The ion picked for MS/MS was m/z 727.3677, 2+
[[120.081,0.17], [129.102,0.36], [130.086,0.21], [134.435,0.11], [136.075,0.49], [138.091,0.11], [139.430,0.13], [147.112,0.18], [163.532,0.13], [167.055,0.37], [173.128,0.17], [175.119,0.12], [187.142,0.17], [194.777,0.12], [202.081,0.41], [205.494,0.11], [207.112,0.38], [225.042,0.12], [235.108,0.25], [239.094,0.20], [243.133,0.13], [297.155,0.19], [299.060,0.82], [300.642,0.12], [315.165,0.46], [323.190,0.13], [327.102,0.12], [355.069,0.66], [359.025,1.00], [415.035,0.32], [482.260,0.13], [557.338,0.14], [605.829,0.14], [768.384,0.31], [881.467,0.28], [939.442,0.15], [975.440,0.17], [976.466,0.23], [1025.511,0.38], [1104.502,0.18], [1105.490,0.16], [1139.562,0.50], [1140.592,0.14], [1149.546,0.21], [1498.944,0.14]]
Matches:
1) NSLNGSLSAQFTSK (99%)
Modified residues: none
Calculated monoisotopic mass: 1452.7209 Da
Precursor error: -0.0 ppm
Share of listed intensity explained: 31%
Backbone bonds with an ion: 7 of 13
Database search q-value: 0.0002
Fragment matches: 147.112 y1; 482.260 y4; 768.384 y7; 881.467 y8; 1025.511 y10; 1139.562 y11; 202.081 b2; 315.165 b3; 129.102 y1-H2O; 130.086 y1-NH3; 297.155 b3-H2O; 120.081 F immonium

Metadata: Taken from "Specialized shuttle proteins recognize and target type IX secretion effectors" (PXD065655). The sample under study is from Flavobacterium johnsoniae. The study asks which PorP/SprF-like shuttle proteins recognize Type B C-terminal domains (CTDs) of type IX secretion substrates in Flavobacterium johnsoniae. Strains producing sfGFP fused to various CTDs, or periplasmic sfGFP as a control, were cross-linked and anti-GFP pull-downs were analysed by label-free quantitative proteomics, with three biological replicates each injected three times. Cells cross-linked with DSSO, lysed in DDM, anti-GFP agarose pull-down, short SDS-PAGE stacking, in-gel trypsin digest; nanoLC C18 50 cm, Q Exactive Plus, data-dependent top-10 HCD, label-free quantification. Conditions of this sample: strain: CJ1827 (streptomycin-resistant derivative of ATCC 17061); material: cell lysate; medium: Casitone Yeast Extract (CYE); extract: anti-GFP co-immunoprecipitation after DSSO cross-linking. The proteins underwent trypsin digestion. Instrument used: Q Exactive Plus. Note that fragments of known charge are reported as if singly charged.